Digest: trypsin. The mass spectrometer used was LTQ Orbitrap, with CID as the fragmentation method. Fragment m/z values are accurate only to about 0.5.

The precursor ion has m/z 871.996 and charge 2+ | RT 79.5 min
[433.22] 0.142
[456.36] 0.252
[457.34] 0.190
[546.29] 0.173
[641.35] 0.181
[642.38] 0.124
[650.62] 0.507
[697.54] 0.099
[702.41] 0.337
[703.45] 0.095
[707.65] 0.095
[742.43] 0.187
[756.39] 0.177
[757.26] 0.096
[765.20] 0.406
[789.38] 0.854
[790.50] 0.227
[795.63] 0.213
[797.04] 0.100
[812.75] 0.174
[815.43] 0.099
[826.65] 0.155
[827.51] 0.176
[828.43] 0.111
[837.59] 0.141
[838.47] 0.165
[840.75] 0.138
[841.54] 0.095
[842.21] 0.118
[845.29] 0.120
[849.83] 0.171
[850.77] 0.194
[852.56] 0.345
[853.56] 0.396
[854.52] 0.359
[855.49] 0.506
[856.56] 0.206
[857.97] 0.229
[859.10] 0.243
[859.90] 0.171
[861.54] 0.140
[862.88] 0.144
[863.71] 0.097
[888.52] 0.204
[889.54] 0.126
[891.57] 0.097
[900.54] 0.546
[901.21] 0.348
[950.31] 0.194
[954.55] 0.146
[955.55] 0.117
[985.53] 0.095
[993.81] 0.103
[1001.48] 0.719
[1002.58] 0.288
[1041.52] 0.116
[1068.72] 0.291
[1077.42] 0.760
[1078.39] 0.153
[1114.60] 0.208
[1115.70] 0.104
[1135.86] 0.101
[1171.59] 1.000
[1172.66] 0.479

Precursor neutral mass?
Take the m/z, subtract 1.00728, multiply what remains by 2, and you get 1741.977 Da.

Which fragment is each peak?
| m/z | ion |
|---|---|
| 433.22 | y4 |
| 546.29 | y5 +L |
| 702.41 | y7 +GV |
| 789.38 | y8 +S |
| 888.52 | y9 +V |
| 1001.48 | y10 +I |
| 1114.60 | y11 +L |
| 1171.59 | y12 +G |
| 650.62 | y13(2+) +K |
| 765.20 | y15(2+) +ND |
| 742.43 | b7 |
| 855.49 | b8 +I |
| 954.55 | b9 +V |
| 1041.52 | b10 +S |
| 838.47 | b8-17 |
| 862.88 | precursor-18(2+) |
| 703.45 | y7 isotope |
| 790.50 | y8 isotope |
| 856.56 | b8 isotope |
| 889.54 | y9 isotope |
| 1002.58 | y10 isotope |
| 1115.70 | y11 isotope |
| 1172.66 | y12 isotope |

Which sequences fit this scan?
TINDKGLIVSGVLSGNR (high)

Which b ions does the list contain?
b7, b8, b9 and b10.

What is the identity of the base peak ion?
m/z 1171.59 is assigned as y12, that is, the last 12 residues (GLIVSGVLSGNR), charge 1+.

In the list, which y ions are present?
y4, y5, y7, y8, y9, y10, y11, y12, y13 and y15.

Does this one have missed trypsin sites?
1; cleavage was missed after K5.